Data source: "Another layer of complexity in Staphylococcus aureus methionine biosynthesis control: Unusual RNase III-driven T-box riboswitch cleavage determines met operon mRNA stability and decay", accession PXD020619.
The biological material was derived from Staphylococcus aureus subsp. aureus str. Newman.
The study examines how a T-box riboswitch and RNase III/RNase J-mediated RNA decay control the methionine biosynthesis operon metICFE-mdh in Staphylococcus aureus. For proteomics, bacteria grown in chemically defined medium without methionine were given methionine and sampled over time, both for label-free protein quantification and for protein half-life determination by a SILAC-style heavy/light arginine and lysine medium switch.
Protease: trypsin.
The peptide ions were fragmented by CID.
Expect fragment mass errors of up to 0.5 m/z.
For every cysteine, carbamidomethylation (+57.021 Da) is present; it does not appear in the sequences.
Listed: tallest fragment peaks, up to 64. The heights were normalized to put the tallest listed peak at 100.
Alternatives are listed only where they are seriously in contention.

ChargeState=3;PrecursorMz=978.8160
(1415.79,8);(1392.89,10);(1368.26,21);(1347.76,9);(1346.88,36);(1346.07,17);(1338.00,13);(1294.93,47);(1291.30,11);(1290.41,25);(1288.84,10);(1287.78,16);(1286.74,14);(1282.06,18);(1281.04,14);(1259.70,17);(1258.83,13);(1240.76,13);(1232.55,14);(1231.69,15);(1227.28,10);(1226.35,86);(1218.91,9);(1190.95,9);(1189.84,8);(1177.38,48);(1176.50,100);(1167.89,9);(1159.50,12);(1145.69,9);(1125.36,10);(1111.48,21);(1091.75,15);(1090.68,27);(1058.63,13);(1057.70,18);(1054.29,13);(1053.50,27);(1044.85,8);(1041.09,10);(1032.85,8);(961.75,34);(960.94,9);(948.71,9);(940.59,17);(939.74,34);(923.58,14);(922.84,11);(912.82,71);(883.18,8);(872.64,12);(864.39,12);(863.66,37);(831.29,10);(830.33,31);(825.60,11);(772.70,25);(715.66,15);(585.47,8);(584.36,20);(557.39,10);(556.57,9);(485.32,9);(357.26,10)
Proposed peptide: SIFHVMDFISVDKENDANWETVLPK
Confidence: 0.99
Other possibilities: none
Calculated monoisotopic mass: 2933.4269 Da; Mass error: -0.3 ppm; Explained intensity: 34%; Backbone bonds with an ion: 13 of 24; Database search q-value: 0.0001; Protein: Uncharacterized protein (NWMN_1341, A0A0H3KCR3); Position in protein: 53-77; Taxon: Staphylococcus aureus; Order taken from the database: S1-H4, M6-D7, F8-I9, S10-D12, N15-D16, A17-N18, T21-V22, P24-K25
Fragment annotation: 1176.50 = y20++; 939.74 = b16++; 830.33 = y14++ or b7+; 1053.50 = y18++; 1090.68 = b9+; 772.70 = y13++; 584.36 = b5+; 1057.70 = y9+; 1346.07 = b23++; 1091.75 = b9+ isotope; 1286.74 = y11+; 1058.63 = y9+ isotope; 872.64 = y7+; 557.39 = y5+; 1125.36 = b19++; 357.26 = y3+; 485.32 = b4+; 585.47 = b5+ isotope; 1415.79 = y12+; 1189.84 = b20++